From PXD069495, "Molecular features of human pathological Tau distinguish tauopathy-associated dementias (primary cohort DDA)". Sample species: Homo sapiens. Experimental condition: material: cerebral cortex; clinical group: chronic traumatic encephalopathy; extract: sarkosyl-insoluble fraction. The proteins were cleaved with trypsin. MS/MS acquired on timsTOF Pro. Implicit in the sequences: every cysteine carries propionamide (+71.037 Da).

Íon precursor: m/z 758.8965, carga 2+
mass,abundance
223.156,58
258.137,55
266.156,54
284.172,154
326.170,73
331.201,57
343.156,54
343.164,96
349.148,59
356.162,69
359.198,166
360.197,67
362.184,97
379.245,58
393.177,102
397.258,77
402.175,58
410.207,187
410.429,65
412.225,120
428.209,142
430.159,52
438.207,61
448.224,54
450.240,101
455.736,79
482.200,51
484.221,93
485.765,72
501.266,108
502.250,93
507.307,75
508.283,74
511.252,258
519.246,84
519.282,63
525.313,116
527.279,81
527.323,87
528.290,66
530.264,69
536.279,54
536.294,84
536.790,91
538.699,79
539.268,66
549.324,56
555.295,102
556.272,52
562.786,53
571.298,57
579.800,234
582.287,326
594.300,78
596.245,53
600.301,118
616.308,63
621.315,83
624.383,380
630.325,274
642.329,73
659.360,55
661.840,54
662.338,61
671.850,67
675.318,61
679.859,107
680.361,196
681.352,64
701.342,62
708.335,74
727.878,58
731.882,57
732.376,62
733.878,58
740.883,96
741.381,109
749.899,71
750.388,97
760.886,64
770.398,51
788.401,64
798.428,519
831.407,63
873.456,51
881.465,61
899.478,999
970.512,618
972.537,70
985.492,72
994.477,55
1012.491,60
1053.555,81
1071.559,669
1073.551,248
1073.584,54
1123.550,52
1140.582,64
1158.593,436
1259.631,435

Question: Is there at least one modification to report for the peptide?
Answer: No, none.

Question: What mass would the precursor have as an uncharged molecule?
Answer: The neutral mass is 1515.778 Da, from (m/z − 1.00728) × 2.

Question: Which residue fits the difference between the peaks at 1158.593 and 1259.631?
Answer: A difference of 101.038 is observed; it matches threonine (T), residue mass 101.048.

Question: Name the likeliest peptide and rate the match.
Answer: GTVTSTATCVQLHK (99%)

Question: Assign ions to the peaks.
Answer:
899.48  y(7)
1071.56  y(9)
970.51  y(8)
798.43  y(6)
1158.59  y(10)
1259.63  y(11)
624.38  y(5)
630.33  y(11)++
579.80  y(10)++
359.20  b(4)
284.17  y(2)
428.21  b(5)-H2O
600.30  b(7)-H2O
525.31  y(4)
679.86  y(12)++
450.24  y(7)++
750.39  precursor-NH3++
621.32  y(11)-H2O++
527.28  y(9)-H2O++
1053.56  y(9)-H2O
397.26  y(3)
507.31  y(4)-H2O
508.28  y(4)-NH3
485.77  y(8)++
1140.58  y(10)-H2O
701.34  b(8)-H2O
881.47  y(7)-H2O
379.25  y(3)-H2O
536.28  y(9)++